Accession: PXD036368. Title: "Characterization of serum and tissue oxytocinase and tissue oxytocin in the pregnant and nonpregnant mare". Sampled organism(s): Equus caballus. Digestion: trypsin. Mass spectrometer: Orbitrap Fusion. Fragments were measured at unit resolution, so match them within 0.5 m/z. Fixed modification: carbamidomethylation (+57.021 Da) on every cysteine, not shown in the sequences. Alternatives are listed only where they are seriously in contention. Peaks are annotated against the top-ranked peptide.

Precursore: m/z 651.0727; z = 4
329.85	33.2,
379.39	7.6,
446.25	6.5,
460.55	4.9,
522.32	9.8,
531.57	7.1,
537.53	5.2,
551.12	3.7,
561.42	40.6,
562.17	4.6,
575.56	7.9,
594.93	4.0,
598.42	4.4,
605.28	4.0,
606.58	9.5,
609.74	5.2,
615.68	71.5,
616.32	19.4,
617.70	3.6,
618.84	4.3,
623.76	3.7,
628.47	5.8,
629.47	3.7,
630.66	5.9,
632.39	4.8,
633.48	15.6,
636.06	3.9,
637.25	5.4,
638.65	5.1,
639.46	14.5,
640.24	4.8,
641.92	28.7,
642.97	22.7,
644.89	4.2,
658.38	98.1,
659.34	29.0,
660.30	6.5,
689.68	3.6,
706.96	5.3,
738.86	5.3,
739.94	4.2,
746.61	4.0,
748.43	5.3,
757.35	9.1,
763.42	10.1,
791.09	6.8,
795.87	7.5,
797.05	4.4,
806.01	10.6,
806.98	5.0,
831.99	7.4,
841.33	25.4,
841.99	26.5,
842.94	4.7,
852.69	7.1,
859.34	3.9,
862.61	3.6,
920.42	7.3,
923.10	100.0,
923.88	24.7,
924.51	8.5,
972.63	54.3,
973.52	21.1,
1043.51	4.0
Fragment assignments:
446.25: y4+
561.42: y5+
658.38: y6+
329.85: y6++
920.42: y8+
806.01: b14++
841.33: b15++
923.10: b16++
972.63: b17++
615.68: b16+++ or b11-H2O++
659.34: y6+ M+1
Top hit: KTHIQDNHDGTYTVAYVPDLTGR (90%)
Molecular formula: C113H173N33O38
Calculated monoisotopic mass: 2600.2619 Da
Explained intensity: 53%
Protein: Filamin A (FLNA, F7BH02)
Position in protein: 1593-1615
Taxon: Equus caballus
Neutral mass: 2600.262 Da
Residues whose order the peaks leave open: K1-V14, L20-R23